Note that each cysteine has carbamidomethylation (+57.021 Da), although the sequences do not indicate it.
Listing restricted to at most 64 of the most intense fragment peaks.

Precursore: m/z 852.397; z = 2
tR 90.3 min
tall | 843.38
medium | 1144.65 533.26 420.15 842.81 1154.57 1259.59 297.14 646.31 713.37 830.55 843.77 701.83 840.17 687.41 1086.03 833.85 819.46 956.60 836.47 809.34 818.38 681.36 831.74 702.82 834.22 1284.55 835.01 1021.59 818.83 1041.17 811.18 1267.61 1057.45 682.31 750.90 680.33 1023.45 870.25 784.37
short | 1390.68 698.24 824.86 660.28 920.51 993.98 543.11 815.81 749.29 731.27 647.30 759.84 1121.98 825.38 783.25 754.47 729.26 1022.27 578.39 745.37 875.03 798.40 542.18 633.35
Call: QGQMDSTFYIISEGK
Assignment confidence: 0.99
Other candidates: none
Modifications: none; Elemental formula: C74H114N18O26S; Intensity explained: 41%; Taxon: Prymnesium parvum; Order not fixed by the main ion series: Q1-G2, S12-K15
Ion assignments: y4 420.15 | y5 533.26 | y6 646.31 | y7 809.34 | y8 956.60 | y9 1057.45 | y10 1144.65 | y11 1259.59 | y12 1390.68 | y13^2 759.84 | b11 1284.55 | b3-NH3 297.14 | b5-H2O 542.18 | b5-NH3 543.11 | b7-NH3 731.27 | b11-NH3 1267.61 | precursor-H2O^2 843.38

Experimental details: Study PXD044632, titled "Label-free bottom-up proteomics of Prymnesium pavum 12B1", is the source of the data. Species sampled: Prymnesium parvum. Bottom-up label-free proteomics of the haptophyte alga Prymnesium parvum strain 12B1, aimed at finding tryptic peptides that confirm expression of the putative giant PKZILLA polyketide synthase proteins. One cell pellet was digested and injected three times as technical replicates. The sample: strain: 12B1; material: lyophilized cell pellet; extract: tryptic peptides (urea/SDS lysate). The protein sample was treated with trypsin for digestion. The instrument in this experiment was Orbitrap Fusion; ions were fragmented by CID. Fragment m/z values are accurate only to about 0.5.